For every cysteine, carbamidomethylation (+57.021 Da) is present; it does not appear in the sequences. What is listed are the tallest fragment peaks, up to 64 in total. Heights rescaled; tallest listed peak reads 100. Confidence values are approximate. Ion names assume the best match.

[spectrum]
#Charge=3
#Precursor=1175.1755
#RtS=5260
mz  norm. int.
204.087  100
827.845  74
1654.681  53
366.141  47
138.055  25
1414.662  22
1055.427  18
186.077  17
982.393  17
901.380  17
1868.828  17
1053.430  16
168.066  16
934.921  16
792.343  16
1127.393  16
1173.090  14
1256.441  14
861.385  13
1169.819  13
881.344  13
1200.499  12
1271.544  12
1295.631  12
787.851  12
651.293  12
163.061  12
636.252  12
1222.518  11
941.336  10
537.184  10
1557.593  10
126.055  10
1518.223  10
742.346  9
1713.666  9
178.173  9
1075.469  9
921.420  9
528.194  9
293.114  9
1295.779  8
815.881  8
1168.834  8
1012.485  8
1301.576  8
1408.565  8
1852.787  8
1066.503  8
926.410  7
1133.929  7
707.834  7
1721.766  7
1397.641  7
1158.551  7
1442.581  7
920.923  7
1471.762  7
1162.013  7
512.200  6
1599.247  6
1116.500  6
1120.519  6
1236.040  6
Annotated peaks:
  827.845 y(16)++
  1654.681 y(16)
  1414.662 b(13)
  982.393 y(9)
  901.380 y(17)++
  1868.828 b(16)
  1053.430 y(10)
  934.921 b(16)++
  861.385 b(15)++
  881.344 y(8)
  1200.499 y(11)
  1271.544 y(12)
  787.851 b(14)++
  651.293 b(12)++
  1168.834 parent-H2O+++
  1301.576 b(12)
  926.410 b(16)-NH3++
  707.834 b(13)++
  1721.766 b(15)
  1397.641 b(13)-NH3
  1162.013 b(21)++
  1116.500 b(10)
Rank 1: QTFTGHESDINAICFFPN(deam)GNAFATGSDDATCR selected as M+1
Conf.: probable, 85%
Cleavages seen: 11 of 31
Measured neutral mass: 3522.505 Da (M+1 peak)
Residues whose order the peaks leave open: Q1-I10, N11-A12, P17-N20, G25-R32

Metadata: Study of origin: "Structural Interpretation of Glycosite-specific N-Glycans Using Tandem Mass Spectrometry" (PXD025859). Sample conditions: organism: Mus musculus; material: brain; treatment: untreated; extract: MAX glycopeptide enrichment. Enzyme: trypsin. Instrument: Orbitrap Fusion Lumos (fragmentation by HCD).